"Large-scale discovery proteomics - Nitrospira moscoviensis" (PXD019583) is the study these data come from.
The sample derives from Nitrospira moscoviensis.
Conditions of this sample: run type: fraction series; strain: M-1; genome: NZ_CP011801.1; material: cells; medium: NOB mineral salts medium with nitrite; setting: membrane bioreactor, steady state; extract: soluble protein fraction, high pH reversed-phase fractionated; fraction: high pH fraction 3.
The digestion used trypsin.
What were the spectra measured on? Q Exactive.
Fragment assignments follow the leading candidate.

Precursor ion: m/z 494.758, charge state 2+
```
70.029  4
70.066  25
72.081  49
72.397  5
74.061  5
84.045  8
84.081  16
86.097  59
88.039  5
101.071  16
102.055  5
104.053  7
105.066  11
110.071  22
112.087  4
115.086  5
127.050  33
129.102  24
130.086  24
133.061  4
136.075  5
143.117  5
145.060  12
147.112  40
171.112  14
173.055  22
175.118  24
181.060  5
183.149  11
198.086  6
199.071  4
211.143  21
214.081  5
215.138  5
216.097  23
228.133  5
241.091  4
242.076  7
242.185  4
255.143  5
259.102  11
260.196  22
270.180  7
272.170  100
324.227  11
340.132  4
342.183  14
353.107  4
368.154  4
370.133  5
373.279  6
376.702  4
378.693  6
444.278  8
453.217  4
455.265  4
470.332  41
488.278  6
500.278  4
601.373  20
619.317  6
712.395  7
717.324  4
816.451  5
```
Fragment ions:
mz,ion
147.11,y1
260.20,y2
373.28,y3
470.33,y4
601.37,y5
173.06,b2
129.10,y1-H2O
130.09,y1-NH3
242.19,y2-H2O
242.08,b3-H2O
370.13,b4-H2O
145.06,a2
324.23,internal PLI
342.18,internal MPL
455.27,internal MPLI
70.07,imm. P
84.05,imm. Q-NH3
84.08,imm. K-NH3
86.10,imm. L/I
88.04,imm. D
101.07,imm. Q
104.05,imm. M
Leading candidate: GDSQMPLIK (prob. 99%)
Molecular formula: C42H73N11O14S
Monoisotopic mass: 987.5059 Da
Explained intensity: 45%
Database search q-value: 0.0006
Observed mass: 987.501 Da
Order not shown by the fragments: G1-D2, S3-Q4